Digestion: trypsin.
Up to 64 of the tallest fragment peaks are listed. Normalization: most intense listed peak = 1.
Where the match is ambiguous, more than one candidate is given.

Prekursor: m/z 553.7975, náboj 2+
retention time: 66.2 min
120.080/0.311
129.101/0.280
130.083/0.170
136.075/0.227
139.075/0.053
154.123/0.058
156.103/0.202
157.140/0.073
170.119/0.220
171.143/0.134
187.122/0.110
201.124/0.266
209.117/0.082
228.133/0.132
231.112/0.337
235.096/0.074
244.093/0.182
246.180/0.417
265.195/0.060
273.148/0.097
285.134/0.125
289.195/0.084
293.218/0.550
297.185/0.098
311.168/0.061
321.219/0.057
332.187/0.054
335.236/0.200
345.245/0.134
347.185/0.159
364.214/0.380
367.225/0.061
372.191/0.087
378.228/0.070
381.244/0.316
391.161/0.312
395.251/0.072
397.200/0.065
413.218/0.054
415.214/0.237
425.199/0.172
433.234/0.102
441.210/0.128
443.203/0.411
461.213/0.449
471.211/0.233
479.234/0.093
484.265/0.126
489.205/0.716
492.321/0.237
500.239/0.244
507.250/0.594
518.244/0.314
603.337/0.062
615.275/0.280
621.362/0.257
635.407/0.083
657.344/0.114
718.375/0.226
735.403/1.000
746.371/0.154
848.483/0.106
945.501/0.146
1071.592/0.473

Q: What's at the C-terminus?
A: K, that is, lysine.

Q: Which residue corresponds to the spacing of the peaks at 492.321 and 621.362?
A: It works out to 129.041, which fits glutamate (E) (residue mass 129.043).

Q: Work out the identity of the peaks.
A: {"246.180": "y2 +VK", "345.245": "y3 +V", "492.321": "y4 +F", "621.362": "y5 +E", "735.403": "y6 +N", "848.483": "y7 +I", "372.191": "b3 +[Gln->pyro-Glu]-QFI", "615.275": "b5 +NE", "129.101": "y1-H2O", "718.375": "y6-NH3", "231.112": "a2", "391.161": "int(NEF)", "120.080": "immonium F"}

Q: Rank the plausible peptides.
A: [Gln->pyro-Glu]-QFINEFVVK
ID confidence: 99%

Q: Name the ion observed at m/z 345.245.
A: Peak m/z 345.245 -> y3: the last 3 residues (VVK), charge 1+.

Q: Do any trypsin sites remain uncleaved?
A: There are none.

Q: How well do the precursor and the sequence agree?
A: Calculated m/z 553.7977 implies an error of -0.3 ppm.

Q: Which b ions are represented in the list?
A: b3 and b5.